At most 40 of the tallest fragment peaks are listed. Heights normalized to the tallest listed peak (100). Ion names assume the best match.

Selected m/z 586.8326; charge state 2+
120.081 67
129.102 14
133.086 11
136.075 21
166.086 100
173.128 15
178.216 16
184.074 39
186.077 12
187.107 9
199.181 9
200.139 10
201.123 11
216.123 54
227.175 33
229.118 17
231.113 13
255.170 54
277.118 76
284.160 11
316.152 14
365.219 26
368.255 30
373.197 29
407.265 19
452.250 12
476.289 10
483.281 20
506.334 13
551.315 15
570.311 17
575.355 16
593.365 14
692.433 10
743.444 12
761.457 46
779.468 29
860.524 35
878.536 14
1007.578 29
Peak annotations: y1 +F (166.086), b4 (407.265), b5 +V (506.334), b6 +S (593.365), b7 +V (692.433), b8 +S (779.468), b9 +V (878.536), b10 +E (1007.578), y2-H2O (277.118), b6-H2O (575.355), b8-H2O (761.457), b9-H2O (860.524), internal VS (187.107), internal VE-CO (201.123), internal VE (229.118), internal PVS (284.160), internal SVE (316.152), F immonium (120.081)
First choice: VPLPVSVSVEF
Match confidence: 0.98
Formula: C56H89N11O16; Error: +1.5 ppm; Explained intensity: 53%; Backbone bonds with an ion: 7 of 10; Source protein: Alpha-2-HS-glycoprotein (AHSG, P12763); Protein's organism: Bos taurus

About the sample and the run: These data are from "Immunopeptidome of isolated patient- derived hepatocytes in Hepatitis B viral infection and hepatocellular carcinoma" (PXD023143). Derived from Homo sapiens. Experimental condition: extract: HLA-I bound peptides (immunoprecipitation). Protease digestion: not performed. MS2 spectra: HCD, acquired on Orbitrap Fusion Lumos.